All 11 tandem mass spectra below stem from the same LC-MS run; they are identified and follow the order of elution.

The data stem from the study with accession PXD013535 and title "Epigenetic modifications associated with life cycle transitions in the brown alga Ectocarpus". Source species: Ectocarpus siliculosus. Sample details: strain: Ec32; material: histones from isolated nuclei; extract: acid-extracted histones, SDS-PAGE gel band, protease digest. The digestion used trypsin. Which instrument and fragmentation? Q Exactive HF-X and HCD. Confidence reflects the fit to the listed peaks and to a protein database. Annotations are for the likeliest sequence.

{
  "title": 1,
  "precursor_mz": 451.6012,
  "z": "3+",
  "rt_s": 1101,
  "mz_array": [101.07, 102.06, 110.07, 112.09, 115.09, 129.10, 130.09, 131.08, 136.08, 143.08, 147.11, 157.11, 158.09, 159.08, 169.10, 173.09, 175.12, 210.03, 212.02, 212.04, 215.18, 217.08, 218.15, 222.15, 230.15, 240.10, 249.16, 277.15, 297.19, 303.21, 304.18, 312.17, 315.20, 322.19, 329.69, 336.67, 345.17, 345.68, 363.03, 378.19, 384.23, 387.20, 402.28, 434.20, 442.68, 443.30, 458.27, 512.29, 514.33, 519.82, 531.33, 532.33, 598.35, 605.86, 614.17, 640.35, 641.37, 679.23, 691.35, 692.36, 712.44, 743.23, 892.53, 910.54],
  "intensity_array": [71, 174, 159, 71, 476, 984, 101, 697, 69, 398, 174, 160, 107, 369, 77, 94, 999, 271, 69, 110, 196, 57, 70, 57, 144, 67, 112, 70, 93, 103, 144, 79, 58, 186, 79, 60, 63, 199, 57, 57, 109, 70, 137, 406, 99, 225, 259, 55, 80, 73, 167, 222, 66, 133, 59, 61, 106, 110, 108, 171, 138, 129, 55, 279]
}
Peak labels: [(147.11, "y1"), (443.30, "y4"), (222.15, "y4++"), (514.33, "y5"), (712.44, "y7"), (910.54, "y9"), (519.82, "y10++"), (605.86, "y12++"), (143.08, "b2"), (641.37, "b7"), (129.10, "y1-H2O"), (130.09, "y1-NH3"), (249.16, "y5-NH3++"), (598.35, "y6-NH3"), (892.53, "y9-H2O"), (115.09, "a2"), (297.19, "internal-PAK")]
Ranked matches:
#1 AAATKPTPTAPAKK 0.99
Molecular formula: C60H105N17O18
Error: -0.4 ppm
Matched intensity: 33%
Bond coverage: 7 of 13
Protein's organism: Ectocarpus siliculosus
Order taken from the database: A3-T4, P6-T7, P8-T9, P11-K13

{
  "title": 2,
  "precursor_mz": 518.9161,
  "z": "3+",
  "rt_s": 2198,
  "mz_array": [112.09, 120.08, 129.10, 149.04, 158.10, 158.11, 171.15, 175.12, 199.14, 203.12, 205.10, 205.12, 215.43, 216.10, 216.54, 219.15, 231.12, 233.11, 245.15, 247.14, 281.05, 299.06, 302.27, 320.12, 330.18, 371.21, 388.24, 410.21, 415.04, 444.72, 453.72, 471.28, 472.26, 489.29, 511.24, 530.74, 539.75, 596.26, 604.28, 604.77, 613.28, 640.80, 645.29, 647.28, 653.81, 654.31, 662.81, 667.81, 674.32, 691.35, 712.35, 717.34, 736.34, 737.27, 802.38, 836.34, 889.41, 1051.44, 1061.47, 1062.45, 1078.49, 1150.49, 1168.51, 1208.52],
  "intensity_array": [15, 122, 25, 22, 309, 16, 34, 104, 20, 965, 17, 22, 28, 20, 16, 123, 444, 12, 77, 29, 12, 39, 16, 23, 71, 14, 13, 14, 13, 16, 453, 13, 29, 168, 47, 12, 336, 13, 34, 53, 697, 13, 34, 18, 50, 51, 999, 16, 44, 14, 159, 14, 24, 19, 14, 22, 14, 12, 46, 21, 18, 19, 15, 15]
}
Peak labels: [(175.12, "y1"), (388.24, "y3"), (489.29, "y4"), (245.15, "y4++"), (691.35, "y6"), (410.21, "y7++"), (453.72, "y8++"), (511.24, "y9++"), (1078.49, "y10"), (539.75, "y10++"), (613.28, "y11++"), (662.81, "y12++"), (712.35, "y13++"), (231.12, "b2"), (330.18, "b3"), (736.34, "b7"), (371.21, "y3-NH3"), (471.28, "y4-H2O"), (472.26, "y4-NH3"), (674.32, "y6-NH3"), (802.38, "y7-NH3"), (889.41, "y8-NH3"), (444.72, "y8-H2O++"), (1061.47, "y10-NH3"), (530.74, "y10-H2O++"), (1208.52, "y11-NH3"), (604.28, "y11-H2O++"), (604.77, "y11-NH3++"), (653.81, "y12-H2O++"), (654.31, "y12-NH3++"), (203.12, "a2"), (171.15, "internal-VV-CO"), (199.14, "internal-VV"), (205.10, "internal-FG"), (216.10, "internal-SQ"), (219.15, "internal-VF-CO"), (247.14, "internal-VF"), (320.12, "internal-FGD"), (112.09, "imm(R-NH3)"), (120.08, "imm(F)")]
Ranked matches:
#1 MVVFGDSQSDTGRR 0.99
Molecular formula: C63H103N21O23S
Error: +0.5 ppm
Matched intensity: 88%
Bond coverage: 11 of 13
Protein's organism: Ectocarpus siliculosus
Order taken from the database: S9-D10, G12-R13

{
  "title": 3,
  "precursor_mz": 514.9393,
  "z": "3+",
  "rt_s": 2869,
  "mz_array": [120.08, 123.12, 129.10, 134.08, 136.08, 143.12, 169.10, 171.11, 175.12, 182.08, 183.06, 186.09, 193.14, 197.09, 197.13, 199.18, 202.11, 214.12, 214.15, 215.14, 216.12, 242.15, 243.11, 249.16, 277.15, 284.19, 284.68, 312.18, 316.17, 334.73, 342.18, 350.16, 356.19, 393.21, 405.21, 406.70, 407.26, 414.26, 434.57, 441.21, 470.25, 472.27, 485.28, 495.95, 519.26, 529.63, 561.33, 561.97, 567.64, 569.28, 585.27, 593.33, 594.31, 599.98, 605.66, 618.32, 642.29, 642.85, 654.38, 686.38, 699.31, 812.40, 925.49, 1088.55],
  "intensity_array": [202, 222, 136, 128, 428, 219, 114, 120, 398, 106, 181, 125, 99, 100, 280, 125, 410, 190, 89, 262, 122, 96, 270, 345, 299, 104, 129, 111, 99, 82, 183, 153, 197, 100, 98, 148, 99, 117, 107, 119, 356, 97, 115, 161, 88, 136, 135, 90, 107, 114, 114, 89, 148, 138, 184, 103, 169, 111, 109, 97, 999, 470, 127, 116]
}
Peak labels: [(175.12, "y1"), (312.18, "y2"), (470.25, "y4"), (585.27, "y5"), (642.29, "y6"), (699.31, "y7"), (350.16, "y7++"), (812.40, "y8"), (406.70, "y8++"), (925.49, "y9"), (1088.55, "y10"), (214.12, "b2"), (342.18, "b3"), (618.32, "b5"), (197.09, "b2-NH3"), (356.19, "internal-NQL"), (405.21, "internal-QLY"), (519.26, "internal-NQLY"), (136.08, "imm(Y)")]
Ranked matches:
#1 VNQLYIIGGDGTHR 0.99
Molecular formula: C67H107N21O21
Error: +0.7 ppm
Matched intensity: 40%
Bond coverage: 11 of 13
Protein's organism: Ectocarpus siliculosus
Order taken from the database: V1-N2, G11-T12

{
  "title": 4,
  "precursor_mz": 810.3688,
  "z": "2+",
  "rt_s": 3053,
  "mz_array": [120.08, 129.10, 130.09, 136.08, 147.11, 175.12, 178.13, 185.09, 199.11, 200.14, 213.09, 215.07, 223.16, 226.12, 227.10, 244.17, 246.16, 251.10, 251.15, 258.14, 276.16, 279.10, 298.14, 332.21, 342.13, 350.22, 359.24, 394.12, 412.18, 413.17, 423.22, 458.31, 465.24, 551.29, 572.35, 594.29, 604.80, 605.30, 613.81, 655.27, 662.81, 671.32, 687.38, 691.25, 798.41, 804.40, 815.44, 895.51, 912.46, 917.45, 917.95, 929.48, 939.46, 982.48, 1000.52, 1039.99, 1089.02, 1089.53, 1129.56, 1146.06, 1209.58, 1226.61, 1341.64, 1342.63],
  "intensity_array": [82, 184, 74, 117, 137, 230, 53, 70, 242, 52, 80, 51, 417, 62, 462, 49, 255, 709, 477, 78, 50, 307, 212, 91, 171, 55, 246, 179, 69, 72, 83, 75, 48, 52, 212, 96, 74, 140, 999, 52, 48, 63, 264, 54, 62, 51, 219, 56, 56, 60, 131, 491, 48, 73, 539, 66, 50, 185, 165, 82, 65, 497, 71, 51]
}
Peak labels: [(175.12, "y1"), (246.16, "y2"), (359.24, "y3"), (458.31, "y4"), (572.35, "y5"), (687.38, "y6"), (815.44, "y7"), (929.48, "y8"), (465.24, "y8++"), (1000.52, "y9"), (1129.56, "y10"), (1226.61, "y11"), (613.81, "y11++"), (1341.64, "y12"), (671.32, "y12++"), (279.10, "b2"), (394.12, "b3"), (798.41, "y7-NH3"), (912.46, "y8-NH3"), (1209.58, "y11-NH3"), (604.80, "y11-H2O++"), (605.30, "y11-NH3++"), (662.81, "y12-NH3++"), (251.10, "a2"), (185.09, "internal-DP-CO"), (199.11, "internal-PE-CO"), (213.09, "internal-DP"), (227.10, "internal-PE"), (298.14, "internal-PEA"), (342.13, "internal-DPE"), (412.18, "internal-PEAN"), (413.17, "internal-DPEA"), (655.27, "internal-PEANQD"), (136.08, "imm(Y)")]
Ranked matches:
#1 DYDPEANQDNVLAR 0.99
Molecular formula: C67H102N20O27
Error: +0.4 ppm
Matched intensity: 71%
Bond coverage: 12 of 13
Protein's organism: Ectocarpus siliculosus
Order taken from the database: D1-Y2

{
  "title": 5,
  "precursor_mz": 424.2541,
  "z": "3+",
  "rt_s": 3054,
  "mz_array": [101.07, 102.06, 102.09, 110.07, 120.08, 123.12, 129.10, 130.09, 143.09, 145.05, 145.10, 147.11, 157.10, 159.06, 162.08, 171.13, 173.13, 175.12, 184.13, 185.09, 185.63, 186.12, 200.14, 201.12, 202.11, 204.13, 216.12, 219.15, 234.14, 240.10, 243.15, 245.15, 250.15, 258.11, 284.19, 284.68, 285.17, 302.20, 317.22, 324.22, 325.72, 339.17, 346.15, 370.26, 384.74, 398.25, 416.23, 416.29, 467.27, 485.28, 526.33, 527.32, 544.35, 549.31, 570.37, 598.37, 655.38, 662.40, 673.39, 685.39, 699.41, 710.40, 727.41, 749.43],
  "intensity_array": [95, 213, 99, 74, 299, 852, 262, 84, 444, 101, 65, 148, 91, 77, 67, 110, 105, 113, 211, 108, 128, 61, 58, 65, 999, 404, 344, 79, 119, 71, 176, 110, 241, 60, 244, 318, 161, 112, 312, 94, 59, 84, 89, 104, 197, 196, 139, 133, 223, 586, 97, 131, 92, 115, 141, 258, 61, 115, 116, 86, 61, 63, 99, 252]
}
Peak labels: [(147.11, "y1"), (204.13, "y2"), (317.22, "y3"), (416.29, "y4"), (544.35, "y5"), (673.39, "y6"), (285.17, "b2"), (398.25, "b3"), (485.28, "b4"), (243.15, "b4++"), (598.37, "b5"), (727.41, "b6"), (129.10, "y1-H2O"), (130.09, "y1-NH3"), (186.12, "y2-H2O"), (527.32, "y5-NH3"), (655.38, "y6-H2O"), (384.74, "y7-H2O++"), (549.31, "y10-NH3++"), (467.27, "b4-H2O"), (234.14, "b4-H2O++"), (370.26, "a3"), (570.37, "a5"), (101.07, "imm(Q)"), (102.06, "imm(E)")]
Ranked matches:
#1 RQISLEQVLGK 0.99
Molecular formula: C55H99N17O17
Error: -0.0 ppm
Matched intensity: 40%
Bond coverage: 9 of 10
Protein's organism: Ectocarpus siliculosus
Order taken from the database: R1-Q2

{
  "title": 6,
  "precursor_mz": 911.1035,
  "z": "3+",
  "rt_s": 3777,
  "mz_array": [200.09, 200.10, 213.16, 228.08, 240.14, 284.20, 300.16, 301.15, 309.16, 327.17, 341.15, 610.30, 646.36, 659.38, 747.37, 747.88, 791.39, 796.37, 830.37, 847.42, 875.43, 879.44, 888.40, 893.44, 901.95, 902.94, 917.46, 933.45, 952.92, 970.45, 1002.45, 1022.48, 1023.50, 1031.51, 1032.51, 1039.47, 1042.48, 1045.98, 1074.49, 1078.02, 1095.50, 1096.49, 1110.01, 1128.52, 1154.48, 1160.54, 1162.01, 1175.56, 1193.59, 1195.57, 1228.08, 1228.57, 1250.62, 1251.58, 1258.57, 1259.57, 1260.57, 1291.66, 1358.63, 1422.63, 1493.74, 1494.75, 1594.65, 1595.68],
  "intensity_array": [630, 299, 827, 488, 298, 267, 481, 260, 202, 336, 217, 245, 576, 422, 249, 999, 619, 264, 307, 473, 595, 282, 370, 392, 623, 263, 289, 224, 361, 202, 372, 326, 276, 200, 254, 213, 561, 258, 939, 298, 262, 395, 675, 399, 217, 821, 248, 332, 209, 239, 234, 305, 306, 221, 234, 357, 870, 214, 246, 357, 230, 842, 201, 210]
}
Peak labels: [(830.37, "y8"), (888.40, "y16++"), (952.92, "y17++"), (1002.45, "y18++"), (1045.98, "y19++"), (1074.49, "y20++"), (1110.01, "y21++"), (1160.54, "y22++"), (213.16, "b2"), (284.20, "b3"), (970.45, "y18-CH4SO++"), (1042.48, "y20-CH4SO++"), (1128.52, "y22-CH4SO++"), (1251.58, "y24-NH3++"), (341.15, "internal-PDGA")]
Ranked matches:
#1 VIAQTAGSVESVFEDRPDGASSM(+15.99)SFK 0.90
Molecular formula: C116H183N31O43S
Error: +2.9 ppm
Matched intensity: 28%
Bond coverage: 10 of 25
Protein's organism: Ectocarpus siliculosus
Order taken from the database: V1-I2, S11-D18, G19-K26

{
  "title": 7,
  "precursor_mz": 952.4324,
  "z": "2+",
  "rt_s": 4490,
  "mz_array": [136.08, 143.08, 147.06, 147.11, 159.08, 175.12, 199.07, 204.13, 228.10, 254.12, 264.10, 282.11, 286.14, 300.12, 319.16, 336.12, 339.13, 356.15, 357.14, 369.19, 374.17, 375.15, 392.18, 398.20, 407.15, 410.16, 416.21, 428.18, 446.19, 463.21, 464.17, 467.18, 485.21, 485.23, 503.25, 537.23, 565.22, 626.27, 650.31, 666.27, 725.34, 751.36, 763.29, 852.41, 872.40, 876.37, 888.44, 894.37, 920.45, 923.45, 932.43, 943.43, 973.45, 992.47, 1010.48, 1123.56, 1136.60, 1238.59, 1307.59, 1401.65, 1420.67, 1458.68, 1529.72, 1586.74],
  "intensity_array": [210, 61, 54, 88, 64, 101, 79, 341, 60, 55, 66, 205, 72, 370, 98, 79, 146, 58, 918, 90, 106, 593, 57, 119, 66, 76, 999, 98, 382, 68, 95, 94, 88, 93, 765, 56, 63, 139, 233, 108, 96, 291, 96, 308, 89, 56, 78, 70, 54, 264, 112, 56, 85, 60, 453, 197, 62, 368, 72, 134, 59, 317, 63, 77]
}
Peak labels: [(147.11, "y1"), (204.13, "y2"), (319.16, "y3"), (416.21, "y4"), (650.31, "y6"), (751.36, "y7"), (852.41, "y8"), (923.45, "y9"), (1010.48, "y10"), (1123.56, "y11"), (1238.59, "y12"), (1401.65, "y13"), (1458.68, "y14"), (1529.72, "y15"), (1586.74, "y16"), (375.15, "b4"), (446.19, "b5"), (666.27, "b7"), (398.20, "y4-H2O"), (485.23, "y5-H2O"), (992.47, "y10-H2O"), (199.07, "b2-H2O"), (300.12, "b3-H2O"), (357.14, "b4-H2O"), (428.18, "b5-H2O"), (763.29, "b8-H2O"), (876.37, "b9-H2O"), (943.43, "parent-H2O++"), (159.08, "internal-TG"), (336.12, "internal-GYD"), (392.18, "internal-YDL"), (407.15, "internal-AGYD"), (136.08, "imm(Y)")]
Ranked matches:
#1 (+42.01)-SSTGAGYDLSATTFSPDGK 0.99
Molecular formula: C81H122N20O33
Error: +1.0 ppm
Matched intensity: 70%
Bond coverage: 15 of 18
Protein's organism: Ectocarpus siliculosus
Order taken from the database: S1-T3, F14-S15

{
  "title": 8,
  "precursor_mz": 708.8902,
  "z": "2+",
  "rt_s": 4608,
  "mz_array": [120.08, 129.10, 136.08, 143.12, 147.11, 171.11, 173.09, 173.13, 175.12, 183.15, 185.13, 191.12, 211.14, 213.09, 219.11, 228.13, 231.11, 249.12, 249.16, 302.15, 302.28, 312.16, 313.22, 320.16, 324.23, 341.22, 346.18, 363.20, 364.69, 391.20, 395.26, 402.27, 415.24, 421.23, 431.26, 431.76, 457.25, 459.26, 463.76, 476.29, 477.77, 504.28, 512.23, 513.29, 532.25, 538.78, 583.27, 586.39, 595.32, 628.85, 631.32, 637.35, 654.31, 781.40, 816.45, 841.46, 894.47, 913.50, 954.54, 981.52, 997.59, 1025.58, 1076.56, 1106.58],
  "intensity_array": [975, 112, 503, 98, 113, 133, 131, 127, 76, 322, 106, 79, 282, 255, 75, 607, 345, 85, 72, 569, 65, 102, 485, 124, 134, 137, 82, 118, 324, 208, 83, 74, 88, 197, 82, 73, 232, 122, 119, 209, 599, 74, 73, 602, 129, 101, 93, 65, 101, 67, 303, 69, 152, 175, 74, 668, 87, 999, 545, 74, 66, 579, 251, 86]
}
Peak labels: [(147.11, "y1"), (402.27, "y4"), (586.39, "y6"), (816.45, "y8"), (913.50, "y9"), (457.25, "y9++"), (1076.56, "y10"), (538.78, "y10++"), (171.11, "b2"), (228.13, "b3"), (341.22, "b4"), (504.28, "b5"), (129.10, "y1-H2O"), (313.22, "y3-H2O"), (143.12, "a2"), (476.29, "a5"), (391.20, "internal-GGLY"), (512.23, "internal-PDDAL"), (583.27, "internal-PDDALA"), (136.08, "imm(Y)")]
Ranked matches:
#1 LGGLYPDDALAALK 0.99
Molecular formula: C65H105N15O20
Error: -0.1 ppm
Matched intensity: 33%
Bond coverage: 8 of 13
Protein's organism: Ectocarpus siliculosus
Order taken from the database: L1-G2, A9-L10, A11-L13

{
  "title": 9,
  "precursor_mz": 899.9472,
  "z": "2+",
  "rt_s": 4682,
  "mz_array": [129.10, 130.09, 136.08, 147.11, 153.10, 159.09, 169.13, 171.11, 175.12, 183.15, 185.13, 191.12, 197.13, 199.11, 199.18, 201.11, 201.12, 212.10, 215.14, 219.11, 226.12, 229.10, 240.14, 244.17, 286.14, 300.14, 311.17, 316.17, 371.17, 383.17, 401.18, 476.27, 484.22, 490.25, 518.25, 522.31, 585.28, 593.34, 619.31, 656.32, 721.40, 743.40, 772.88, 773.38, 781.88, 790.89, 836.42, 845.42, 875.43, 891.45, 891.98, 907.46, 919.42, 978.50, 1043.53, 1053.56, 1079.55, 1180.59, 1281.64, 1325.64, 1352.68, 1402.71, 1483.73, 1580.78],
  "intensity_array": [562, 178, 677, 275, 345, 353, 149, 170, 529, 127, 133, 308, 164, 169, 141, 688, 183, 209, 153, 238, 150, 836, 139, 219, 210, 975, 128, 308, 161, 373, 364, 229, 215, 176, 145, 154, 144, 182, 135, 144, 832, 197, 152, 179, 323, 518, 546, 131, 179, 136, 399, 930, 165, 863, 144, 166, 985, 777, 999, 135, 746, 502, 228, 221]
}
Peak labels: [(175.12, "y1"), (522.31, "y4"), (593.34, "y5"), (721.40, "y7"), (836.42, "y8"), (907.46, "y9"), (978.50, "y10"), (1079.55, "y11"), (1180.59, "y12"), (1281.64, "y13"), (1352.68, "y14"), (1483.73, "y15"), (1580.78, "y16"), (790.89, "y16++"), (219.11, "b2"), (316.17, "b3"), (518.25, "b5"), (781.88, "y16-H2O++"), (191.12, "a2"), (490.25, "a5"), (201.11, "internal-PM-CO"), (201.12, "internal-SL"), (229.10, "internal-PM"), (300.14, "internal-PMA"), (401.18, "internal-PMAT")]
Ranked matches:
#1 AFPMATTTAADGAASLFR 0.99
Molecular formula: C79H123N21O25S
Error: +4.4 ppm
Matched intensity: 60%
Bond coverage: 13 of 17
Protein's organism: Ectocarpus siliculosus
Order taken from the database: A1-F2, G12-A13, S15-F17

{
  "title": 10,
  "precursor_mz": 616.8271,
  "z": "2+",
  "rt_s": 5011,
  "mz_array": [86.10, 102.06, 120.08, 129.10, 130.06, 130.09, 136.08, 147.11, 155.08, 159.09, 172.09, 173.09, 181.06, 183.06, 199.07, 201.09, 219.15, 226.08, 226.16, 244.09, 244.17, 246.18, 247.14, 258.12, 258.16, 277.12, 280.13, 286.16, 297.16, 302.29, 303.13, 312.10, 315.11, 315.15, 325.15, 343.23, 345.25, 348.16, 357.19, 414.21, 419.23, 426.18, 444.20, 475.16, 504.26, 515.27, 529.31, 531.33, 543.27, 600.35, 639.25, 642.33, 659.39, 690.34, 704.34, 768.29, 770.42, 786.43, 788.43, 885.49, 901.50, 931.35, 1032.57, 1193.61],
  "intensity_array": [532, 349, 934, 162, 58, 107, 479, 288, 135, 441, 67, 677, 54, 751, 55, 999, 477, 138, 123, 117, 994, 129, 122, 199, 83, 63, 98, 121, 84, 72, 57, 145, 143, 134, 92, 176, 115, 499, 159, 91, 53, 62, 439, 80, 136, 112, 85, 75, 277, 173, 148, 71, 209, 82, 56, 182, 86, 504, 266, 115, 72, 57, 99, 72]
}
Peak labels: [(147.11, "y1"), (244.17, "y2"), (343.23, "y3"), (529.31, "y4"), (600.35, "y5"), (786.43, "y6"), (885.49, "y7"), (1032.57, "y8"), (201.09, "b2"), (348.16, "b3"), (704.34, "b6"), (129.10, "y1-H2O"), (130.09, "y1-NH3"), (226.16, "y2-H2O"), (173.09, "a2"), (219.15, "internal-FV-CO"), (247.14, "internal-FV"), (258.12, "internal-WA"), (258.16, "internal-VW-CO"), (277.12, "internal-EF"), (286.16, "internal-VW"), (357.19, "internal-VWA"), (444.20, "internal-WAW"), (504.26, "internal-FVWA"), (543.27, "internal-VWAW"), (102.06, "imm(E)"), (120.08, "imm(F)"), (159.09, "imm(W)")]
Ranked matches:
#1 AEFVWAWVPK 0.99
Molecular formula: C63H85N13O13
Error: +0.5 ppm
Matched intensity: 63%
Bond coverage: 8 of 9
Protein's organism: Ectocarpus siliculosus
Order taken from the database: A1-E2

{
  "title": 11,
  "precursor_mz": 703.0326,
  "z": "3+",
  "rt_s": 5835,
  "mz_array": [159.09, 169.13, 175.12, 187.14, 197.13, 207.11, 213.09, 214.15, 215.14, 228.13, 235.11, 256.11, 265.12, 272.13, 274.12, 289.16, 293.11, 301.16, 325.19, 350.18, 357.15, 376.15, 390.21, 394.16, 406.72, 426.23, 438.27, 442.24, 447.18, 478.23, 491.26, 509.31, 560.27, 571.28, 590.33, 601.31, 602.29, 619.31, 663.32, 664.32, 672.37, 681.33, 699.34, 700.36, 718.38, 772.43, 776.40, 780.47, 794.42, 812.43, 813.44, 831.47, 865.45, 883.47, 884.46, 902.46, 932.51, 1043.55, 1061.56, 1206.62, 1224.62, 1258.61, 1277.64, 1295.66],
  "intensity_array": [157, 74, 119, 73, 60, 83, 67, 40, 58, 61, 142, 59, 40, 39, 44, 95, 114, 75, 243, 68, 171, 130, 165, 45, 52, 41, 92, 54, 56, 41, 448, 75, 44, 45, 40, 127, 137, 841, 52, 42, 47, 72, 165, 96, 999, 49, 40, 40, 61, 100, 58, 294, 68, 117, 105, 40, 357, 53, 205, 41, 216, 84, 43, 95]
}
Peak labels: [(175.12, "y1"), (289.16, "y2"), (390.21, "y3"), (491.26, "y4"), (619.31, "y5"), (718.38, "y6"), (831.47, "y7"), (932.51, "y8"), (1061.56, "y9"), (1224.62, "y10"), (1295.66, "y11"), (274.12, "b2"), (571.28, "b5"), (699.34, "b6"), (812.43, "b7"), (883.47, "b8"), (272.13, "y2-NH3"), (601.31, "y5-H2O"), (602.29, "y5-NH3"), (301.16, "y5-H2O++"), (1043.55, "y9-H2O"), (1206.62, "y10-H2O"), (1277.64, "y11-H2O"), (256.11, "b2-H2O"), (357.15, "b3-H2O"), (681.33, "b6-H2O"), (794.42, "b7-H2O"), (865.45, "b8-H2O"), (1258.61, "b11-H2O"), (169.13, "internal-PV-CO"), (187.14, "internal-TL-CO"), (197.13, "internal-PV"), (207.11, "internal-AY-CO"), (215.14, "internal-TL"), (228.13, "internal-VQ"), (235.11, "internal-AY"), (265.12, "internal-YE-CO"), (293.11, "internal-YE"), (325.19, "internal-PVQ"), (376.15, "internal-YET-H2O"), (394.16, "internal-YET"), (426.23, "internal-TPVQ"), (438.27, "internal-PVQI"), (509.31, "internal-PVQIA"), (672.37, "internal-PVQIAY"), (159.09, "imm(W)")]
Ranked matches:
#1 WSTPVQIAYETLVQTTNR 0.99
Molecular formula: C94H147N25O30
Error: +0.7 ppm
Matched intensity: 87%
Bond coverage: 14 of 17
Protein's organism: Ectocarpus siliculosus
Order taken from the database: W1-S2, T3-V5